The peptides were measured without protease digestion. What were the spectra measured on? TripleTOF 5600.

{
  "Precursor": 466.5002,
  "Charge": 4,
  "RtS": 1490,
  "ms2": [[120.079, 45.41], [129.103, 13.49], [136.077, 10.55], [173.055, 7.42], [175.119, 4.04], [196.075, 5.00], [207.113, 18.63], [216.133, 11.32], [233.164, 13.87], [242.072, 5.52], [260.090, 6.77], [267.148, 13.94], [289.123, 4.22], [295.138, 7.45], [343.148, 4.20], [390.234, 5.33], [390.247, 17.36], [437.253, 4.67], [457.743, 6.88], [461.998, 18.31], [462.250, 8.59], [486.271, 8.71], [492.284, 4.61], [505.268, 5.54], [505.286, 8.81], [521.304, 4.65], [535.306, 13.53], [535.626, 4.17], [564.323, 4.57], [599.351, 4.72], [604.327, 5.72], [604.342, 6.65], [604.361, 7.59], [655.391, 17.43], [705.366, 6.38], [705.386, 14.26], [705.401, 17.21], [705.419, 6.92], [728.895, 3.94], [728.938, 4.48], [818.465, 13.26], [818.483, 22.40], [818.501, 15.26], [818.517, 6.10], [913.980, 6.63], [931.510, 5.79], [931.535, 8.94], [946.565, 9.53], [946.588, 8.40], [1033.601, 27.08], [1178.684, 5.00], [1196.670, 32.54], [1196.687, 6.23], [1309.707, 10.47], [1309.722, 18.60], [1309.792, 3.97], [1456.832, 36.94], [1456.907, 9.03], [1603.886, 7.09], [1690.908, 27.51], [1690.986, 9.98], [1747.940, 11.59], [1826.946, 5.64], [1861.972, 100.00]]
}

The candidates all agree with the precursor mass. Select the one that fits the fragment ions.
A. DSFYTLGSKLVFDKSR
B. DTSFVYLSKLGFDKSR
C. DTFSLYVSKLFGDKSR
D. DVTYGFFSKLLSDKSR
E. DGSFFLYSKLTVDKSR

Final answer: E, DGSFFLYSKLTVDKSR.

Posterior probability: 99%
Fragment annotation:
  175.12 y1
  390.25 y3
  505.27 y4
  604.34 y5
  705.39 y6
  818.47 y7
  946.57 y8
  1033.60 y9
  1196.67 y10
  1309.72 y11
  655.39 y11 2+
  437.25 y11 3+
  1456.83 y12
  728.90 y12 2+
  486.27 y12 3+
  1603.89 y13
  535.31 y13 3+
  1690.91 y14
  564.32 y14 3+
  1747.94 y15
  173.06 b2
  260.09 b3
  1178.68 y10-H2O
  242.07 b3-H2O
  462.00 prec-H2O 4+
  462.25 prec-NH3 4+
  216.13 internal SK
  492.28 internal LYSK
  120.08 imm F
  136.08 imm Y